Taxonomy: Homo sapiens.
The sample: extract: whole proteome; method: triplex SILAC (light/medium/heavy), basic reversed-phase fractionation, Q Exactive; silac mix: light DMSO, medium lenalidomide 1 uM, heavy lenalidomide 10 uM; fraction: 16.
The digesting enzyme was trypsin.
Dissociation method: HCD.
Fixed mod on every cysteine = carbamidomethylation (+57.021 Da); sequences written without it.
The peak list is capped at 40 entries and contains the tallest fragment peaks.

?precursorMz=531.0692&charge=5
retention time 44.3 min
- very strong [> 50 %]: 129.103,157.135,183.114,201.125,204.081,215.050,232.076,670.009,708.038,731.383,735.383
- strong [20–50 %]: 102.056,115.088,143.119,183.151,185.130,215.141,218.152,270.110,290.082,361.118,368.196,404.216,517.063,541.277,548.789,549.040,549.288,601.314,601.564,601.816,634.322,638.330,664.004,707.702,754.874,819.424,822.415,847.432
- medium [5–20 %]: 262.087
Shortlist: {"ACEVALEEIKAETEKQSPPHGEAK": 0.99}
Modified residues: only the fixed ones | Molecular formula: C112H183N31O41S | Calculated monoisotopic mass: 2650.2908 Da | Precursor mass error: +7.1 ppm | Matched intensity: 64% | Backbone bonds with an ion: 12 of 23 | Protein match: Brefeldin A-inhibited guanine nucleotide-exchange protein 1 (ARFGEF1, Q9Y6D6) | Measured neutral mass: 2650.310 Da
Identified fragments: 102.06 = imm. E, 129.10 = y1-H2O, 157.14 = internal AL-CO, 185.13 = internal AL, 201.13 = y2-NH3, 204.08 = a2, 218.15 = y2, 232.08 = b2, 262.09 = internal CE-CO, 290.08 = internal CE, 361.12 = b3, 368.20 = y7 2+, 404.22 = y4, 541.28 = y5, 638.33 = y6, 670.01 = y18 3+, 707.70 = y19 3+, 708.04 = y19 3+ isotope, 731.38 = y20 3+, 735.38 = y7, 754.87 = y14 2+, 822.42 = y8